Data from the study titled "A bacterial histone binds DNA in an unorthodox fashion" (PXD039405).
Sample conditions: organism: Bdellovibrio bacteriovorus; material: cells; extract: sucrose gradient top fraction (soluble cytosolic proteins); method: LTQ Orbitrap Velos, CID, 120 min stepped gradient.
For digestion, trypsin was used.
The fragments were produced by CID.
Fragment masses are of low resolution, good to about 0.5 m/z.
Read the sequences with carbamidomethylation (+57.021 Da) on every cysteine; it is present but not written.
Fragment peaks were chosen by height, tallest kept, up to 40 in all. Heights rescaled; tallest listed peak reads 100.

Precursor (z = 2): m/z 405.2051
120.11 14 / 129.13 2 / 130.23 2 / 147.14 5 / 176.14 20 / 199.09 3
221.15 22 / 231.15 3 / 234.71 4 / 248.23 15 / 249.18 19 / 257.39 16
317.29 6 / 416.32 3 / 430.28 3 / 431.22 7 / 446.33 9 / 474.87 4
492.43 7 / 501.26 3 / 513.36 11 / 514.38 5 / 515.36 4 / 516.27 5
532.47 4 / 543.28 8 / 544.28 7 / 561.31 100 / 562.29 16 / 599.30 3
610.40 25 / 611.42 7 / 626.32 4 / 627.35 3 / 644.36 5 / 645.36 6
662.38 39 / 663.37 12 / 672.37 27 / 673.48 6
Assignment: FTDEGIK (confidence 99%)
Molecular formula: C36H56N8O13
Calculated mass: 808.3967 Da
Precursor mass error: -1.3 ppm
Intensity explained: 54%
Backbone bonds with an ion: 5 of 6
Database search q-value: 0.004
Protein: Lon protease 2 (lon2, Q6MGP8)
Observed mass: 808.396 Da
Order taken from the database: G5-I6
Fragment assignments:
| m/z | ion |
|---|---|
| 561.31 | y5 |
| 662.38 | y6 |
| 221.15 | a2 |
| 249.18 | b2 |
| 562.29 | y5 iso1 |
| 663.37 | b6 |
| 446.33 | y4 |
| 543.28 | y5-H2O |
| 317.29 | y3 |
| 147.14 | y1 |
| 644.36 | y6-H2O |
| 231.15 | b2-H2O |
| 130.23 | y1-NH3 |
| 129.13 | y1-H2O |